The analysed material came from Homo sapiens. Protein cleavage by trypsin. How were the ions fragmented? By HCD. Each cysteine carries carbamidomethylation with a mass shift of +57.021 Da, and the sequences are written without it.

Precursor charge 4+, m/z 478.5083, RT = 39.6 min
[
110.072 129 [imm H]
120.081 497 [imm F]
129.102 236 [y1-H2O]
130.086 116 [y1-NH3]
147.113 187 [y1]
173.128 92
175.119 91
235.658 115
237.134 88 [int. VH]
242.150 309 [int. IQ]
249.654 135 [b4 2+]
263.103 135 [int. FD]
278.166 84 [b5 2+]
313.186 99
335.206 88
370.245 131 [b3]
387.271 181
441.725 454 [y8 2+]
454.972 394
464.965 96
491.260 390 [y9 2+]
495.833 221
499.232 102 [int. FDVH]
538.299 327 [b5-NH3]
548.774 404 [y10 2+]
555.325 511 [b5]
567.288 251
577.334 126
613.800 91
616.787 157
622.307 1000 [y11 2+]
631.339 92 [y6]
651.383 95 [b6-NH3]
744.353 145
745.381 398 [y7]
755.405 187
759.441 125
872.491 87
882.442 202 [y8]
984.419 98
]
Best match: KIQQGLFDVHNEANGIK
Certainty: very high
Monoisotopic mass: 1910.0010 Da
Mass error: +1.6 ppm
Explained intensity: 69%
Backbone bonds with an ion: 10 of 16
From protein: Ras-related protein Rab-2B (RAB2B, Q8WUD1)
Residues: 170-186
Neutral mass: 1910.004 Da
Order not shown by the fragments: K1-Q3, E12-I16